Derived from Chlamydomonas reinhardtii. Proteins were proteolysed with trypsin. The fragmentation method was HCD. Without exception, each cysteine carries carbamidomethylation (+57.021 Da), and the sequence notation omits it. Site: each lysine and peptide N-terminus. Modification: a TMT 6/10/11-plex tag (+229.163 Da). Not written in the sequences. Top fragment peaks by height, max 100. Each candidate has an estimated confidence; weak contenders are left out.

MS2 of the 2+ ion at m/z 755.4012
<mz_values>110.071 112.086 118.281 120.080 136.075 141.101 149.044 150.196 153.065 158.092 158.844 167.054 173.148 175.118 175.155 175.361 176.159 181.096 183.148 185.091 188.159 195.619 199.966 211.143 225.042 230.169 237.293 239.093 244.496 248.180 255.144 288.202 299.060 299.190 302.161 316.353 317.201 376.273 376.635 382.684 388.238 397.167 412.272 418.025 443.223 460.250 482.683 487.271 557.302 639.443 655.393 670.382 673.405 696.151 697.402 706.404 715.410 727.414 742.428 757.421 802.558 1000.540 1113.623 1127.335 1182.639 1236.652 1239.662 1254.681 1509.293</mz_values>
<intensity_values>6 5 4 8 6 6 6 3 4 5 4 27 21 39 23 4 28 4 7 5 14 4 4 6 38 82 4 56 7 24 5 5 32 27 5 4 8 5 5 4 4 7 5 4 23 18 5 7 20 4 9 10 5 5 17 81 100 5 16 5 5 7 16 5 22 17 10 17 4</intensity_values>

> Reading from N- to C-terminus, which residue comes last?
Arginine, i.e. R.

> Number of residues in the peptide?
A total of 12 residues.

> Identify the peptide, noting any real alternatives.
S(+79.97)LGSVSPLPSTR
Match probability: 99%

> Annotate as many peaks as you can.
{"112.086": "imm. R-NH3", "158.092": "y1-NH3+", "175.118": "y1+", "230.169": "whole tag", "397.167": "b1+", "412.272": "b2-H3PO4+", "443.223": "y4-NH3+", "460.250": "y4+", "655.393": "b5-H3PO4+", "670.382": "y6+", "706.404": "precursor-H3PO4++", "742.428": "b6-H3PO4+", "757.421": "y7+", "1000.540": "y10+", "1113.623": "y11+"}

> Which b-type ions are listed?
b1.